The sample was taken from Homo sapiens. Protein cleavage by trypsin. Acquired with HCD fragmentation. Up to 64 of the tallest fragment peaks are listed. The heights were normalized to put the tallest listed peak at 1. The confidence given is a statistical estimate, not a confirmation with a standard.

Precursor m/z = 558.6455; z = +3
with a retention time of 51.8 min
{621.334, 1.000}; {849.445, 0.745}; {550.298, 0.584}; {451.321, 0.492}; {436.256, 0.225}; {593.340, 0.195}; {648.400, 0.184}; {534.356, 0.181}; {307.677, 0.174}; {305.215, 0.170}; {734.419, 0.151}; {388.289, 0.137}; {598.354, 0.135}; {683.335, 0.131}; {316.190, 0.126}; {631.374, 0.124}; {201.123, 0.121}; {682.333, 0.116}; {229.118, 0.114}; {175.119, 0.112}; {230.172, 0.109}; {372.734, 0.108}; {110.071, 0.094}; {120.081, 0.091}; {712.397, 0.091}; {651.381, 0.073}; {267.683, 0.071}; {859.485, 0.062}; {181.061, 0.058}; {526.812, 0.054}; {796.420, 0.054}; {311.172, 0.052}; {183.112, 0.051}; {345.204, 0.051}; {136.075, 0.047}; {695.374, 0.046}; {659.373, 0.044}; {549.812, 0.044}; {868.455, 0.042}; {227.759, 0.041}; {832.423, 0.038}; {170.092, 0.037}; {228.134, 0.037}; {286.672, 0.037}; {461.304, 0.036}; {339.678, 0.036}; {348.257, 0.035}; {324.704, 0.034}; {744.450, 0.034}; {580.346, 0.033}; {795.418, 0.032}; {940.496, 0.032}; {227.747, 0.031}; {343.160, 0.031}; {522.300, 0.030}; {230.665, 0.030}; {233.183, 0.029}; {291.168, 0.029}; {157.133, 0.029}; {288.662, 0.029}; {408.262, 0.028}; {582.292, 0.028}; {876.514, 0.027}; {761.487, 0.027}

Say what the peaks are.
y1 451.321, y2 598.354, y3 712.397, b1 436.256, b2 550.298, b3 621.334, b4 734.419, b5 849.445, y2-CH4SO 534.356, y2-H2O 580.346, y2-NH3²⁺ 291.168, y3-CH4SO 648.400, y3-NH3 695.374, y4-CH4SO 761.487, y5-CH4SO 876.514, b5-NH3 832.423, a1 408.262, a2 522.300, a3 593.340, internal-LD-CO 201.123, internal-LN 228.134, internal-LD 229.118, internal-DLN 343.160, cleaved tag 305.215

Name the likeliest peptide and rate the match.
(+304.21)-MNALDLNM(+15.99)K(+304.21)
Confidence: confident, 99%

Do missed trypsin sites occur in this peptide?
None were missed.

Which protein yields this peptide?
Heme oxygenase 2 (HMOX2, P30519), residues 206 to 214.